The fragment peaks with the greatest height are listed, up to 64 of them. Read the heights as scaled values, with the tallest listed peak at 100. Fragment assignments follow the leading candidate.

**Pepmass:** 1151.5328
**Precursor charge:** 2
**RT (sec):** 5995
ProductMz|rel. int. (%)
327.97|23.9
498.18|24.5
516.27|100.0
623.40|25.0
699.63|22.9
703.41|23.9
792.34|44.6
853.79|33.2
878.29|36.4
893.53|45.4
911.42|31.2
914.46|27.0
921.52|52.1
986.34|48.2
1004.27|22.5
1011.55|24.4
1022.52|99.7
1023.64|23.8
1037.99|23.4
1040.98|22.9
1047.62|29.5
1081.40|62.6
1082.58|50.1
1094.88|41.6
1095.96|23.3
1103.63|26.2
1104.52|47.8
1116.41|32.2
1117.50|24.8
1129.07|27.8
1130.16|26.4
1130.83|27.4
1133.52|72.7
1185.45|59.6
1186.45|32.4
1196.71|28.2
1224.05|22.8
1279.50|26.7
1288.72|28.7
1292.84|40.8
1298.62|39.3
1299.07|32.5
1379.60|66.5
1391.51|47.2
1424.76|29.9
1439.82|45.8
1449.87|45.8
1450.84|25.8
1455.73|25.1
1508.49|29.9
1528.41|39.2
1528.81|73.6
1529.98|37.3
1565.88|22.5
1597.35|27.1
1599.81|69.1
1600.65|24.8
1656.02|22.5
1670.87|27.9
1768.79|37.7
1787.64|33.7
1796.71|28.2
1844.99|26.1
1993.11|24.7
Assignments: 516.27 [y5], 792.34 [y7], 893.53 [y8], 1022.52 [y9], 1185.45 [y10], 1298.62 [y11], 1528.81 [y13], 1599.81 [y14], 1670.87 [y15], 703.41 [b7], 1004.27 [b10], 498.18 [y5-H2O], 327.97 [b3-H2O], 986.34 [b10-H2O], 1391.51 [b13-H2O], 1768.79 [b16-H2O], 1023.64 [y9 isotope], 1186.45 [y10 isotope], 1529.98 [y13 isotope], 1600.65 [y14 isotope]
Best hit: SEETNAAATELYETYLGPQSK
Confidence: very likely, 90%
Elemental formula: C99H152N24O39 | Precursor error: -6.0 ppm | Cleavages seen: 9 of 20 | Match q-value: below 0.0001 | Protein: cGMP-dependent protein kinase (AB1Y20_001430, A0AB34KDC2) | Measured neutral mass: 2301.051 Da

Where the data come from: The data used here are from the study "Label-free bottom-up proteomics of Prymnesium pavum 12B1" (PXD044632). The specimen is from Prymnesium parvum. Experimental condition: strain: 12B1; material: lyophilized cell pellet; extract: tryptic peptides (urea/SDS lysate). Enzymatic digestion was performed using trypsin. Acquisition details: instrument Orbitrap Fusion, fragmentation CID. Expect fragment mass errors of up to 0.5 m/z.